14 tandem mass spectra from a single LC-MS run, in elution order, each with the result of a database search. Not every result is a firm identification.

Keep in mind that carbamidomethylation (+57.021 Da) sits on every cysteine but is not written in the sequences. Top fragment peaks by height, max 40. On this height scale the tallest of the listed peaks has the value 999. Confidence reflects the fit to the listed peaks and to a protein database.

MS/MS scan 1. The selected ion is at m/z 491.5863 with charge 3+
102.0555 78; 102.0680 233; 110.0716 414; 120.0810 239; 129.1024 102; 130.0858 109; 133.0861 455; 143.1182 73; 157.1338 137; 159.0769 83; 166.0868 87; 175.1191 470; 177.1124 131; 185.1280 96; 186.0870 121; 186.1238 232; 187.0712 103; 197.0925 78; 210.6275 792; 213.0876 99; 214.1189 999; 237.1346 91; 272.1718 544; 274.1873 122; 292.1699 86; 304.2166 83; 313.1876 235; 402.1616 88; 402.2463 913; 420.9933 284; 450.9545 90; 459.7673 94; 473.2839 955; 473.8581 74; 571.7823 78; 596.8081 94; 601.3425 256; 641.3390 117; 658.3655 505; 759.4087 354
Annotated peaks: 102.0555 is imm(E) | 159.0769 is internal-TG | 175.1191 is y1 | 186.0870 is internal-GQ | 186.1238 is a2 | 187.0712 is internal-GE | 197.0925 is b2-NH3 | 214.1189 is b2 | 274.1873 is y2 | 313.1876 is b3 | 402.2463 is y4 | 473.2839 is y5 | 571.7823 is y13-H2O 2+ | 601.3425 is y6 | 641.3390 is y7-NH3 | 658.3655 is y7 | 759.4087 is y8
Shortlist:
- VNVTGGGETGQAGAVR | 99%
Molecular formula: C59H101N21O23 | Calculated mass: 1471.7379 Da | Residues the ladder does not order: V1-N2, T4-E8, G13-A14

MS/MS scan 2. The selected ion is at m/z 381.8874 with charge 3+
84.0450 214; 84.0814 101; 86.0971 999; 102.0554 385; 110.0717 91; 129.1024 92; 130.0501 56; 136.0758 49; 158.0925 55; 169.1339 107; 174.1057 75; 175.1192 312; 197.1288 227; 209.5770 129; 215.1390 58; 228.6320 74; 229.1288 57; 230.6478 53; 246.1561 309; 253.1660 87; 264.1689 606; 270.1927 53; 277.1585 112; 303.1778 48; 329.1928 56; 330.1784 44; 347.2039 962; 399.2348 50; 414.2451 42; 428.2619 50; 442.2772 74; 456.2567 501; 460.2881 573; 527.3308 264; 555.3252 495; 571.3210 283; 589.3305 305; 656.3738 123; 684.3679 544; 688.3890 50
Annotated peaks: 84.0450 is imm(E-H2O) | 86.0971 is imm(L/I) | 102.0554 is imm(E) | 158.0925 is y1-NH3 | 174.1057 is y3 2+ | 175.1192 is y1 | 197.1288 is internal-LT-H2O | 215.1390 is internal-LT | 228.6320 is b4 2+ | 229.1288 is y2-NH3 | 230.6478 is y4 2+ | 246.1561 is y2 | 253.1660 is b2-NH3 | 270.1927 is b2 | 329.1928 is y3-H2O | 330.1784 is y3-NH3 | 347.2039 is y3 | 399.2348 is b3 | 428.2619 is a4 | 442.2772 is y4-H2O | 456.2567 is b4 | 460.2881 is y4 | 527.3308 is a5 | 555.3252 is b5 | 571.3210 is y5-H2O | 589.3305 is y5 | 656.3738 is a6 | 684.3679 is b6
Shortlist:
- LREGVELTAR | 99%
Molecular formula: C48H86N16O16 | Calculated mass: 1142.6408 Da | Residues the ladder does not order: L1-R2

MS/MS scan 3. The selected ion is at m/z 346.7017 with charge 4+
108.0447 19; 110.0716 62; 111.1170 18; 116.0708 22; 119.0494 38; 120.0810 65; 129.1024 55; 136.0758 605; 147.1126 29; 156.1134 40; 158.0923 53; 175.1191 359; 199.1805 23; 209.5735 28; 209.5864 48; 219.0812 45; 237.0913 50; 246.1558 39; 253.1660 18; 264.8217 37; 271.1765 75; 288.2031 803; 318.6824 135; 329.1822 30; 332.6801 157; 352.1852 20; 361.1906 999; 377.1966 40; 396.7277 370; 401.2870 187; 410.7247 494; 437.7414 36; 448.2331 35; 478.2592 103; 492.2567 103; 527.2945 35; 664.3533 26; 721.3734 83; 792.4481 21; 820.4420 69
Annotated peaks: 110.0716 is imm(H) | 136.0758 is imm(Y) | 158.0923 is y1-NH3 | 175.1191 is y1 | 253.1660 is b2-NH3 | 271.1765 is y2-NH3 | 288.2031 is y2 | 332.6801 is b5 2+ | 352.1852 is b6-H2O 2+ | 361.1906 is b6 2+ | 401.2870 is y3 | 410.7247 is b7 2+ | 492.2567 is b8 2+ | 527.2945 is b4 | 664.3533 is b5 | 721.3734 is b6 | 792.4481 is a7 | 820.4420 is b7
Shortlist:
- LREQHGVYLLR | 99%
Molecular formula: C62H102N20O16 | Calculated mass: 1382.7783 Da | Residues the ladder does not order: L1-Q4

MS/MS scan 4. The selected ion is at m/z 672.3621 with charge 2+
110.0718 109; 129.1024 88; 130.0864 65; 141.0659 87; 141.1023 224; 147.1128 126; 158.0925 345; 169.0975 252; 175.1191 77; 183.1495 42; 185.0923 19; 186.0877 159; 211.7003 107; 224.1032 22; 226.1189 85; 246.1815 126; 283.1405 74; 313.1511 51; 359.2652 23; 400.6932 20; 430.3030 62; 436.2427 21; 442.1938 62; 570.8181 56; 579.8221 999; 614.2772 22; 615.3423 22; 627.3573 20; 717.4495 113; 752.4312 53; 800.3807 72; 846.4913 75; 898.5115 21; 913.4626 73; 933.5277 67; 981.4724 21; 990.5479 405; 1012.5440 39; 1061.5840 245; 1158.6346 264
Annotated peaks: 129.1024 is y1-H2O | 130.0864 is y1-NH3 | 141.1023 is internal-AP-CO | 147.1128 is y1 | 158.0925 is a2 | 169.0975 is internal-AP | 186.0877 is b2 | 226.1189 is internal-PAG | 246.1815 is y2 | 283.1405 is b3 | 313.1511 is internal-PAGS | 359.2652 is y3 | 430.3030 is y4 | 442.1938 is internal-PAGSE | 570.8181 is y12-H2O 2+ | 579.8221 is y12 2+ | 615.3423 is y13 2+ | 717.4495 is y7 | 846.4913 is y8 | 933.5277 is y9 | 990.5479 is y10 | 1061.5840 is y11 | 1158.6346 is y12
Shortlist:
- NAPAGSESTVAIVK | 99%
Molecular formula: C57H98N16O21 | Calculated mass: 1342.7092 Da | Residues the ladder does not order: S8-V10

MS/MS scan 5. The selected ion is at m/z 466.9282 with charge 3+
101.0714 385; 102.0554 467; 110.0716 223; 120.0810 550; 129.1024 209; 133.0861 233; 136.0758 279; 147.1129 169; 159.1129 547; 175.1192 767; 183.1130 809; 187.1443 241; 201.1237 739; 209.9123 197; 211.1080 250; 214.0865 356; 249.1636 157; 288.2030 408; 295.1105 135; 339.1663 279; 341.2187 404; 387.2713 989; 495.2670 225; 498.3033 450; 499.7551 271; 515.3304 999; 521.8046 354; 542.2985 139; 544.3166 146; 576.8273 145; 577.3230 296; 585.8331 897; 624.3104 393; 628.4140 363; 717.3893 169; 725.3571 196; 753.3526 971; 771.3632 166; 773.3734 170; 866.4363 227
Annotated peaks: 101.0714 is imm(Q) | 102.0554 is a1 | 175.1192 is y1 | 201.1237 is a2 | 211.1080 is b2-H2O | 288.2030 is y2 | 339.1663 is b3-H2O | 341.2187 is internal-LQV | 387.2713 is y3 | 495.2670 is b4-H2O | 498.3033 is y4-NH3 | 515.3304 is y4 | 521.8046 is y8 2+ | 576.8273 is y9-H2O 2+ | 577.3230 is y9-NH3 2+ | 585.8331 is y9 2+ | 624.3104 is b5-H2O | 628.4140 is y5 | 753.3526 is b6-H2O | 771.3632 is b6 | 866.4363 is b7-H2O
Shortlist:
- EVQREELQVLR | 99%
Molecular formula: C59H103N19O20 | Calculated mass: 1397.7627 Da | Residues the ladder does not order: E1-V2, R4-E6

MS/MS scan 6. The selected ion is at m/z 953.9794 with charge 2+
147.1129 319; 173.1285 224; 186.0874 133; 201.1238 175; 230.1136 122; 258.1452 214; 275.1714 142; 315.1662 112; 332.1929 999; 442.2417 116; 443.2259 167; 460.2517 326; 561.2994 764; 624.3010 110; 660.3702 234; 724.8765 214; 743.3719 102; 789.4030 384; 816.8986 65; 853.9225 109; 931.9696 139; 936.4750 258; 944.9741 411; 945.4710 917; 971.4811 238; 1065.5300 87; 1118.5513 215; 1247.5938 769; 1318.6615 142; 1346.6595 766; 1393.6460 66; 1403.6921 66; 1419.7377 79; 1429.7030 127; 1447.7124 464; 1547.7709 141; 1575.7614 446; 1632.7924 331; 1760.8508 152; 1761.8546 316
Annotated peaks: 147.1129 is y1 | 173.1285 is a2 | 186.0874 is internal-QG | 201.1238 is b2 | 230.1136 is internal-TQ | 258.1452 is y2-NH3 | 275.1714 is y2 | 315.1662 is y3-NH3 | 332.1929 is y3 | 442.2417 is y4-H2O | 443.2259 is y4-NH3 | 460.2517 is y4 | 561.2994 is y5 | 624.3010 is b11 2+ | 660.3702 is y6 | 724.8765 is y13 2+ | 743.3719 is b7 | 816.8986 is b15 2+ | 853.9225 is y15 2+ | 936.4750 is y8 | 944.9741 is precursor-H2O 2+ | 945.4710 is precursor-NH3 2+ | 971.4811 is b9 | 1065.5300 is y9 | 1118.5513 is b10 | 1247.5938 is b11 | 1318.6615 is a12 | 1346.6595 is b12 | 1429.7030 is b13-H2O | 1447.7124 is b13 | 1547.7709 is a14 | 1575.7614 is b14 | 1632.7924 is b15 | 1760.8508 is b16 | 1761.8546 is b16 iso1
Shortlist:
- SLEEGARVEFEVTQGQK | 99%
Molecular formula: C81H131N23O30 | Calculated mass: 1905.9432 Da | Residues the ladder does not order: S1-L2, G5-R7

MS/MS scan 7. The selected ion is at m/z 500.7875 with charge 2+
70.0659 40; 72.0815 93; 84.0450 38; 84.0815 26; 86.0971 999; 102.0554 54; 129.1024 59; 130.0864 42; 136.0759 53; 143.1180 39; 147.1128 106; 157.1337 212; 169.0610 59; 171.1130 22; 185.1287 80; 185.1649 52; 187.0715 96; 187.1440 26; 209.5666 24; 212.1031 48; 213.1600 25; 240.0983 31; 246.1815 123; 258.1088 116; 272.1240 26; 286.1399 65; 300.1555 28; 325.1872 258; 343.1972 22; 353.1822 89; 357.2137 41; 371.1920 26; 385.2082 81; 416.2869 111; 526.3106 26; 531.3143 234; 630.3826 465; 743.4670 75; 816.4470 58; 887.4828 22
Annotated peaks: 84.0815 is imm(K-NH3) | 86.0971 is imm(L/I) | 129.1024 is y1-H2O | 130.0864 is y1-NH3 | 147.1128 is y1 | 157.1337 is a2 | 185.1287 is b2 | 187.0715 is internal-AD | 258.1088 is internal-ADA | 300.1555 is b3 | 343.1972 is a4 | 353.1822 is b4-H2O | 371.1920 is b4 | 630.3826 is y6 | 816.4470 is y8 | 887.4828 is y9
Shortlist:
- LADAAIDAIK | 85%
- EQIVEAIAK | 5%
The evidence is split between these peptides.
Molecular formula: C44H77N11O15 | Calculated mass: 999.5601 Da | Residues the ladder does not order: A5-I9

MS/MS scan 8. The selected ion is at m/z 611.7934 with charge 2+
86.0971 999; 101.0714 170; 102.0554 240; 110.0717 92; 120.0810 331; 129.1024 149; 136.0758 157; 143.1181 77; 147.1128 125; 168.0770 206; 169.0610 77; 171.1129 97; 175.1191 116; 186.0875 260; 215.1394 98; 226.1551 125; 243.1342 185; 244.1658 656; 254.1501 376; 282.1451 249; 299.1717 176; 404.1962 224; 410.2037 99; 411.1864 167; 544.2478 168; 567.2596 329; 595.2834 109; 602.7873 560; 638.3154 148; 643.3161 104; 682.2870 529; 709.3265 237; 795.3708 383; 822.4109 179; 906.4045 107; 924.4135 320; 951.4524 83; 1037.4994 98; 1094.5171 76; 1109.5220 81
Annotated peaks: 86.0971 is imm(L/I) | 101.0714 is a1 | 102.0554 is imm(E) | 129.1024 is y1-H2O | 136.0758 is imm(Y) | 143.1181 is internal-GI-CO | 147.1128 is y1 | 168.0770 is b2-H2O | 169.0610 is b2-NH3 | 171.1129 is internal-GI | 186.0875 is b2 | 215.1394 is internal-IE-CO | 226.1551 is y2-H2O | 243.1342 is internal-IE | 244.1658 is y2 | 282.1451 is b3-NH3 | 299.1717 is b3 | 404.1962 is y3 | 410.2037 is b4-H2O | 411.1864 is b4-NH3 | 567.2596 is y4 | 602.7873 is precursor-H2O 2+ | 638.3154 is b6-H2O | 682.2870 is y5 | 795.3708 is y6 | 906.4045 is y7-H2O | 924.4135 is y7 | 1037.4994 is y8 | 1094.5171 is y9
Shortlist:
- QGIEIDYCPK | 99%
Molecular formula: C53H83N13O18S | Calculated mass: 1221.5700 Da | Residues the ladder does not order: none

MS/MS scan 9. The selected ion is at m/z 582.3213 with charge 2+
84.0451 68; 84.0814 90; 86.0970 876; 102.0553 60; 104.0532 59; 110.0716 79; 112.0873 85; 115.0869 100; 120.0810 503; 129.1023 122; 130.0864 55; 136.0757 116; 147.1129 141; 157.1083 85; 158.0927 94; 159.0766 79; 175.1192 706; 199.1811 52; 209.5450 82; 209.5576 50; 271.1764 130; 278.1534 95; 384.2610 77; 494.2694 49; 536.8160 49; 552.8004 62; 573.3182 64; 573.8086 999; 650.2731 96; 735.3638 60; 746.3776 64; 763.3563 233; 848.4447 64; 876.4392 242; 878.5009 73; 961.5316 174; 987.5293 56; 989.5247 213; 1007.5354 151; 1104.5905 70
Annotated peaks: 84.0451 is imm(E-H2O) | 86.0970 is imm(L/I) | 102.0553 is imm(E) | 112.0873 is imm(R-NH3) | 120.0810 is imm(F) | 157.1083 is y1-H2O | 158.0927 is y1-NH3 | 175.1192 is y1 | 271.1764 is y2-NH3 | 384.2610 is y3-NH3 | 573.3182 is precursor-H2O 2+ | 573.8086 is precursor-NH3 2+ | 650.2731 is b5 | 735.3638 is a6 | 763.3563 is b6 | 848.4447 is a7 | 876.4392 is b7 | 878.5009 is y7 | 961.5316 is a8 | 989.5247 is b8 | 1007.5354 is y8
Shortlist:
- RECFGILLR | 99%
Molecular formula: C51H86N16O13S | Calculated mass: 1162.6281 Da | Residues the ladder does not order: C3-G5

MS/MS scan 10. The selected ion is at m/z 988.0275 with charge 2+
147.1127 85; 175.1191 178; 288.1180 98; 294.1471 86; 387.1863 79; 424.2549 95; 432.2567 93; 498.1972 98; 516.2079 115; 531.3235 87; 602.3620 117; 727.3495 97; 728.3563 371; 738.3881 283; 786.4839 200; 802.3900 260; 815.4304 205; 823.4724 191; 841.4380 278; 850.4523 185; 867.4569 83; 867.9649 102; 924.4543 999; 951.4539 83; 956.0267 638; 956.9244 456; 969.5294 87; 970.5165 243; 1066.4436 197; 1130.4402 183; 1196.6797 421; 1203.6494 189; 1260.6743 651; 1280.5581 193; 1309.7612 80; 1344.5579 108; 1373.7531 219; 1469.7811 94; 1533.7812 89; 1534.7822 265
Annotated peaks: 147.1127 is y1 | 424.2549 is b5-H2O | 432.2567 is y3 | 531.3235 is y4 | 602.3620 is y5 | 786.4839 is y7 | 815.4304 is y16-NH3 2+ | 867.4569 is y17 2+ | 867.9649 is y17 2+ iso1 | 956.0267 is precursor-CH4SO 2+ | 1196.6797 is y13-CH4SO | 1203.6494 is y12 | 1260.6743 is y13 | 1309.7612 is y14-CH4SO | 1373.7531 is y14 | 1469.7811 is y15-CH4SO | 1533.7812 is y15
Shortlist:
- GLASLCIGGGM[Oxidation]GVALAVERK | 99%
Molecular formula: C83H147N25O26S2 | Calculated mass: 1974.0391 Da | Residues the ladder does not order: G1-A3, S4-L5, G9-V13, A14-L15, E18-R19

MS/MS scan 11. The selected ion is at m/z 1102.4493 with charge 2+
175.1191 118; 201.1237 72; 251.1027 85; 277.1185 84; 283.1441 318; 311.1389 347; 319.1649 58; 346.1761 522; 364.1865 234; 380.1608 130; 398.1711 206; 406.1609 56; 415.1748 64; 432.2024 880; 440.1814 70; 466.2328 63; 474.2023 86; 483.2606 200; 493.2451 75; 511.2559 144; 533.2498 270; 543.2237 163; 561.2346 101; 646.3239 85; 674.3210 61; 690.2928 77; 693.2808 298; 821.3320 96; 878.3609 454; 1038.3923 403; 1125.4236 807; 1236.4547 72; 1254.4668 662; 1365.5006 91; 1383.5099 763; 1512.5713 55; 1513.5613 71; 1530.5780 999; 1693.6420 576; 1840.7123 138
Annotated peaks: 175.1191 is y1 | 201.1237 is b2 | 251.1027 is internal-SY | 277.1185 is internal-FE | 283.1441 is internal-YF-CO | 311.1389 is internal-YF | 346.1761 is b3-H2O | 364.1865 is b3 | 380.1608 is internal-SYF-H2O | 398.1711 is internal-SYF | 406.1609 is internal-FEE | 415.1748 is y3-NH3 | 432.2024 is y3 | 440.1814 is internal-YFE | 474.2023 is internal-YFY | 483.2606 is a4 | 493.2451 is b4-H2O | 511.2559 is b4 | 533.2498 is y4 | 561.2346 is internal-SYFY | 646.3239 is a5 | 674.3210 is b5 | 693.2808 is y5 | 821.3320 is y6 | 878.3609 is y7 | 1038.3923 is y8 | 1125.4236 is y9 | 1236.4547 is y10-H2O | 1254.4668 is y10 | 1365.5006 is y11-H2O | 1383.5099 is y11 | 1512.5713 is y12-H2O | 1513.5613 is y12-NH3 | 1530.5780 is y12 | 1693.6420 is y13 | 1840.7123 is y14
Shortlist:
- LSYFYFEESCGQCTPCR | 99%
Molecular formula: C95H134N24O31S3 | Calculated mass: 2202.8809 Da | Residues the ladder does not order: L1-S2, P15-C16

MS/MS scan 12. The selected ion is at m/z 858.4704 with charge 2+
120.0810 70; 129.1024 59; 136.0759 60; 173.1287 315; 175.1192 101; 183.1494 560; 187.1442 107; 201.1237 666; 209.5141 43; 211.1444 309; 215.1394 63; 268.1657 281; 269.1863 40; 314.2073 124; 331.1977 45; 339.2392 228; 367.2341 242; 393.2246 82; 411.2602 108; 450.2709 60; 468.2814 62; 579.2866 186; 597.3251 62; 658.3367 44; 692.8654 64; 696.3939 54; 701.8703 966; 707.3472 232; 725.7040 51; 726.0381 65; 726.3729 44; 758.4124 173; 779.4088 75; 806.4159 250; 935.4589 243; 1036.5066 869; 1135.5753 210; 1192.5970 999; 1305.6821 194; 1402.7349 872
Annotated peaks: 120.0810 is imm(F) | 173.1287 is a2 | 175.1192 is y1 | 183.1494 is internal-LP-CO | 201.1237 is b2 | 211.1444 is internal-LP | 268.1657 is internal-PIG | 314.2073 is b3 | 367.2341 is internal-PIGV | 393.2246 is y3 | 411.2602 is b4 | 468.2814 is internal-PIGVT | 579.2866 is y5 | 597.3251 is internal-PIGVTE | 692.8654 is y13-H2O 2+ | 701.8703 is y13 2+ | 707.3472 is y6 | 758.4124 is y14 2+ | 806.4159 is y7 | 935.4589 is y8 | 1036.5066 is y9 | 1135.5753 is y10 | 1192.5970 is y11 | 1305.6821 is y12 | 1402.7349 is y13
Shortlist:
- SLLPIGVTEVQGEFAR | 99%
Molecular formula: C77H126N20O24 | Calculated mass: 1714.9254 Da | Residues the ladder does not order: S1-L2, G12-E13, F14-A15

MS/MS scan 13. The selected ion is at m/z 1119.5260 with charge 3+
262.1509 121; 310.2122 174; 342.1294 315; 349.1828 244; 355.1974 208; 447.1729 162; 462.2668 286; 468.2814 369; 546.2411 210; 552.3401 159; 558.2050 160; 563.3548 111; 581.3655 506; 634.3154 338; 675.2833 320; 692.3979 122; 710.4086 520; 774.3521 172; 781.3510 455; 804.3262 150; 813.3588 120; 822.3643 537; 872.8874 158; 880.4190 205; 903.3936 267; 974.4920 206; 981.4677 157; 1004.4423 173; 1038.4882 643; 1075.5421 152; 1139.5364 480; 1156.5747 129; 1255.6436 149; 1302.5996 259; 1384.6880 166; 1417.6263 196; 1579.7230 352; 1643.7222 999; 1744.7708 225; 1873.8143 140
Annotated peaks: 262.1509 is y2 | 310.2122 is internal-PVL | 342.1294 is internal-PED | 349.1828 is y3 | 355.1974 is b4 | 447.1729 is internal-PM[Oxidation]MA | 462.2668 is y4 | 468.2814 is b5 | 546.2411 is internal-PM[Oxidation]MAV | 552.3401 is internal-PVLLE | 563.3548 is b6-H2O | 581.3655 is b6 | 634.3154 is y6 | 675.2833 is internal-PM[Oxidation]MAVE | 692.3979 is b7-H2O | 710.4086 is b7 | 781.3510 is y7 | 813.3588 is y15-H2O 2+ | 822.3643 is y15 2+ | 872.8874 is y16 2+ | 880.4190 is y8 | 974.4920 is y10-CH4SO | 981.4677 is y9 | 1038.4882 is y10 | 1075.5421 is y11-CH4SO | 1139.5364 is y11 | 1156.5747 is b11 | 1255.6436 is b12 | 1302.5996 is y12 | 1384.6880 is b13 | 1417.6263 is y13 | 1579.7230 is y15-CH4SO | 1643.7222 is y15 | 1744.7708 is y16 | 1873.8143 is y17
Shortlist:
- ASPVLLEPM[Oxidation]MAVEVETPEDYTGTVM[Oxidation]GDLSSR | 50%
- ASPVLLEPMM[Oxidation]AVEVETPEDYTGTVM[Oxidation]GDLSSR | 50%
The fragments leave the site open.

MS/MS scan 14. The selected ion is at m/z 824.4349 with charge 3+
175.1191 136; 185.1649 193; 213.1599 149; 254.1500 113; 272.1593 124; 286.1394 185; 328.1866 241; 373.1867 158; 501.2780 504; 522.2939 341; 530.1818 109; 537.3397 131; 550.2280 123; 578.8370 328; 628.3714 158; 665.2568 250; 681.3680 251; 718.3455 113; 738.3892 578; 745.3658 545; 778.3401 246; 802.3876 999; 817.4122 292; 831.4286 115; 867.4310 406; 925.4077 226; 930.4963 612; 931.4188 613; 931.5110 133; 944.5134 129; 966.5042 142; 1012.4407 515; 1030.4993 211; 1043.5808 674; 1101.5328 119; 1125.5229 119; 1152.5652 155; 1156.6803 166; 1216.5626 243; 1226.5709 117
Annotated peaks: 175.1191 is y1 | 185.1649 is a2 | 213.1599 is b2 | 286.1394 is internal-VDA | 328.1866 is internal-LVD | 373.1867 is y6 2+ | 501.2780 is y4 | 681.3680 is y6-CH4SO | 718.3455 is b7 | 738.3892 is y7-CH4SO | 745.3658 is y6 | 802.3876 is y7 | 817.4122 is b8 | 867.4310 is y8-CH4SO | 930.4963 is b9 | 966.5042 is y9-CH4SO | 1030.4993 is y9 | 1043.5808 is b10 | 1101.5328 is y10 | 1152.5652 is y11-CH4SO | 1216.5626 is y11
Shortlist:
- VLSM[Oxidation]VDGVLLLVDAVEGPM[Oxidation]PQTR | 99%
Molecular formula: C107H183N27O35S2 | Calculated mass: 2470.2811 Da | Residues the ladder does not order: V1-L2, S3-G7, L11-V12, V15-E16, P18-M19, P20-T22

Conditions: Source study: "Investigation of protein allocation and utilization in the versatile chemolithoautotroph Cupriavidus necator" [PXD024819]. The sample analysed here came from Cupriavidus necator H16. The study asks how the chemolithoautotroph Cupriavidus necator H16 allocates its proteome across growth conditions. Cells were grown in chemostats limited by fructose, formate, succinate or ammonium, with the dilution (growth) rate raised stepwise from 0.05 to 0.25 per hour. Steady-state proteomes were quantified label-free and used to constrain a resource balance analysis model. Protein digestion was performed with trypsin. Data were collected with HCD fragmentation on Q Exactive HF.